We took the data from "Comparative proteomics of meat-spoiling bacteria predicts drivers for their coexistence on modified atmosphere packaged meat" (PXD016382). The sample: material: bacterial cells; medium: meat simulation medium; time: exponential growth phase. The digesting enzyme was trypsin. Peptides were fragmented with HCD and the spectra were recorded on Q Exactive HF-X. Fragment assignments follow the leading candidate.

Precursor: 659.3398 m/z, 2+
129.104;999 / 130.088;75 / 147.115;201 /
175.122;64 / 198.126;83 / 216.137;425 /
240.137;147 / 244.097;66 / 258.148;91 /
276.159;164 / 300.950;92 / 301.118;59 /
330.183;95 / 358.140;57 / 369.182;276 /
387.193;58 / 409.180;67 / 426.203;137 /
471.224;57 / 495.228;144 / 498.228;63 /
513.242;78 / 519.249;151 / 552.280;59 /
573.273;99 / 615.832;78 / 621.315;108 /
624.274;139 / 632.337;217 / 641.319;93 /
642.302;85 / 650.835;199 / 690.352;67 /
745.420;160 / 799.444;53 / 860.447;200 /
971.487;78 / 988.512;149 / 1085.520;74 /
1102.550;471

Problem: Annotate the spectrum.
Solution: 147.12 y1; 276.16 y2; 519.25 y4; 632.34 y5; 745.42 y6; 860.45 y7; 988.51 y8; 1102.55 y9; 615.83 y10^2; 216.14 b2; 330.18 b3; 573.27 b5; 799.44 b7; 129.10 y1-H2O; 130.09 y1-NH3; 258.15 y2-H2O; 387.19 y3-H2O; 971.49 y8-NH3; 1085.52 y9-NH3; 198.13 b2-H2O; 650.84 precursor-NH3^2; 244.10 internal QD; 358.14 internal NQD; 471.22 internal NQDI

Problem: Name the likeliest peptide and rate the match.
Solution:
1) SKNQDILNEEK (0.90)

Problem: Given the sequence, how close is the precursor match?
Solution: m/z calculated: 659.3359. Resulting error: +5.9 ppm.

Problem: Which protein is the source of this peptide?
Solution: Aspartate aminotransferase family protein (KII88_07010, A0AB35G0A8, Leuconostoc gelidum), residues 2 to 12; the same sequence is also encoded elsewhere (other genes: 1).

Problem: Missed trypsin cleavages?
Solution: The missed-cleavage count is 1, with no cut after K2.